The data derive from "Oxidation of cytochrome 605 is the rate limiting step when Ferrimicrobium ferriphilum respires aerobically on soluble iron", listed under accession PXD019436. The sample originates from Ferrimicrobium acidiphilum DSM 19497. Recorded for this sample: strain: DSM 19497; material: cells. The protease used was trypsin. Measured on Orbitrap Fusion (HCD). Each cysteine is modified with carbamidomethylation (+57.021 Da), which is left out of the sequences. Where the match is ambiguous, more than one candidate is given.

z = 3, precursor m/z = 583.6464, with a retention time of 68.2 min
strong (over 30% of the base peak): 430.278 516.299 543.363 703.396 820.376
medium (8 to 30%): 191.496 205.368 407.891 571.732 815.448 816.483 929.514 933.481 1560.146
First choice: LDVYAEELLCLALAR 0.90
Modifications: only the fixed ones
Formula: C78H129N19O24S
Precursor mass error: -0.3 ppm
Matched intensity: 59%
Bonds covered: 5 of 14
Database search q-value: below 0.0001
From protein: Carbon monoxide dehydrogenase large chain (cutL1, A0A0D8FW69)
Location: 262-276
Observed mass: 1747.917 Da
Order taken from the database: L1-E7, A12-R15
Peak annotations: 430.278 y4, 543.363 y5, 703.396 y6, 816.483 y7, 820.376 b7